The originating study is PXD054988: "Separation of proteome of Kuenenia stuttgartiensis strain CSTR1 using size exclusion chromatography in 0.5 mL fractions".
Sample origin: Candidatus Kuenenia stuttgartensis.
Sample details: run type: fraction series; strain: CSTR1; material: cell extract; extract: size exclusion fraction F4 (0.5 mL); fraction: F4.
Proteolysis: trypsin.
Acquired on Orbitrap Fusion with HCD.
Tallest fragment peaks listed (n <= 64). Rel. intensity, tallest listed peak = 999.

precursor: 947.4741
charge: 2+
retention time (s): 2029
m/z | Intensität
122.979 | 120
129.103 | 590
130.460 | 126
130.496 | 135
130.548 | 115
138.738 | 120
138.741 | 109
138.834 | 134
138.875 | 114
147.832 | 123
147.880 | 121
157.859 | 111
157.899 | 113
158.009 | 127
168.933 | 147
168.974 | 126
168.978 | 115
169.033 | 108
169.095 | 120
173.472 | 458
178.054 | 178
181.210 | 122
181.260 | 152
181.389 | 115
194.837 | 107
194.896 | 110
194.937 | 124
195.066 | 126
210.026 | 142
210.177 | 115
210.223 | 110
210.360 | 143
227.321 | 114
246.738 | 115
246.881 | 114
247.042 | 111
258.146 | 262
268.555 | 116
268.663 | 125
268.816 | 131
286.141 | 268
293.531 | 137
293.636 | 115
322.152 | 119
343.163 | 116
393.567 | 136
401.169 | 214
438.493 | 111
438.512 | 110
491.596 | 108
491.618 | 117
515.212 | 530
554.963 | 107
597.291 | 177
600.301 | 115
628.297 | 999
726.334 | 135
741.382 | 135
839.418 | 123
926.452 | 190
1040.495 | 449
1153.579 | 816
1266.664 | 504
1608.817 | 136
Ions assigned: 129.103 -> a1, 258.146 -> a2, 286.141 -> b2, 343.163 -> DNL internal, 401.169 -> b3, 515.212 -> b4, 597.291 -> y5, 600.301 -> a5, 628.297 -> b5, 726.334 -> y6, 741.382 -> b6, 839.418 -> y7, 926.452 -> y8, 1040.495 -> y9, 1153.579 -> y10, 1266.664 -> y11, 1608.817 -> y14
Best match: (+57.02)-VEDNLILNSLESDFTK, 75%; alternatively none of these, 25%
Precursor neutral mass: 1892.934 Da